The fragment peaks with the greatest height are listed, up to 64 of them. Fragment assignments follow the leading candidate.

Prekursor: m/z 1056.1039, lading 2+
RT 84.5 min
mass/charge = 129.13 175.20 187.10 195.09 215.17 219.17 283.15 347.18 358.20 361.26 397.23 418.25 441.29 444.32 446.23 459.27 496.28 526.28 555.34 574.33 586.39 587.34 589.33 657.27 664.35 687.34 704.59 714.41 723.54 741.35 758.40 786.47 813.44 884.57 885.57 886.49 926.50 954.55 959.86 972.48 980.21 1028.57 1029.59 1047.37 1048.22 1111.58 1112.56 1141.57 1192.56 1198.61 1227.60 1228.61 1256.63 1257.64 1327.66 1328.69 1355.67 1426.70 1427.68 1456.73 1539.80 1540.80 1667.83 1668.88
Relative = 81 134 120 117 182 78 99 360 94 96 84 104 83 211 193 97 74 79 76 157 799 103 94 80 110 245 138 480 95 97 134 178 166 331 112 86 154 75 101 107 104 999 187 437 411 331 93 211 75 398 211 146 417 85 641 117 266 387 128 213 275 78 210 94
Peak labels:
y1 +R	175.20
y3 +RI	444.32
y7	884.57
y13	1539.80
b2 +GH	195.09
b3 +Y	358.20
b4 +T	459.27
b11	1227.60
b15	1667.83
b4-H2O	441.29
b5-NH3	555.34
parent-H2O 2+	1047.37
y7 isotope	885.57
b11 isotope	1228.61
y13 isotope	1540.80
b15 isotope	1668.88
Sequence: GHYTIGKEIIDLVLDRIR (probable, 90%)
Modified residues: none
Precursor error: +1.6 ppm
Bonds covered: 7 of 17
Observed mass: 2110.193 Da
Order taken from the database: G1-H2, G6-D11, L12-D15, R16-I17

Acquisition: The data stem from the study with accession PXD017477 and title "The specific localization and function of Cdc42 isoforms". The biological material was derived from Homo sapiens. Sample details: strain: HEK; material: cell lysate; extract: GFP-Trap immunoprecipitation, on-bead trypsin/LysC digest; time: 2 days after transfection. The protease used was trypsin. Instrument: Orbitrap Fusion (fragmentation by HCD). Fragment m/z values are accurate only to about 0.5.